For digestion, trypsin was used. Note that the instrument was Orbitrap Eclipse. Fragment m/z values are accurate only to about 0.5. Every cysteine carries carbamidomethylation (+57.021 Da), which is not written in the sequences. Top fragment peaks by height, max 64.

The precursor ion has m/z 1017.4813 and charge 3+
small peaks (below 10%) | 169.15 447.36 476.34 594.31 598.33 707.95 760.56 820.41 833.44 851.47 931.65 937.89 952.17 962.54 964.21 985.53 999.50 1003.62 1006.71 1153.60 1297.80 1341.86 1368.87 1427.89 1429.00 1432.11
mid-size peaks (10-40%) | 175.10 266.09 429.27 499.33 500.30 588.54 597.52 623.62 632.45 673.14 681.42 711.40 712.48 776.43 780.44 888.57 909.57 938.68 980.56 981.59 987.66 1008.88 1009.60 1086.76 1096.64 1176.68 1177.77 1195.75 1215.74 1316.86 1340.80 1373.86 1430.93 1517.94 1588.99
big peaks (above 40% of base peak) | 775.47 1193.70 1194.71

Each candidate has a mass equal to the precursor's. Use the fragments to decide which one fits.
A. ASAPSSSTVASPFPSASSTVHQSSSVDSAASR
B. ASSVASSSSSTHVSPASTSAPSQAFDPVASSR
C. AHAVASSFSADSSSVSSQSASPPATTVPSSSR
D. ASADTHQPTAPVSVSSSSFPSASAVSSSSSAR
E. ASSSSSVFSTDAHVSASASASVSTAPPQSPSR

D; ASADTHQPTAPVSVSSSSFPSASAVSSSSSAR. The counts of b and y ions that match are 5 for A, 10 for B, 7 for C, 20 for D and 3 for E.

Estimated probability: 0.99
Annotation:
y1: 175.10
y6: 594.31
y13(2+): 597.52
b13(2+): 632.45
y7: 681.42
b7: 711.40
b7+i: 712.48
y8: 780.44
y9-H2O: 833.44
y9: 851.47
b9: 909.57
y20(2+): 937.89
b10-H2O: 962.54
b10: 980.56
b10+i: 981.59
y21(2+): 987.66
y11: 1009.60
y12: 1096.64
y13: 1193.70
y13+i: 1194.71
y14: 1340.80
y14+i: 1341.86
y15: 1427.89
y15+i: 1429.00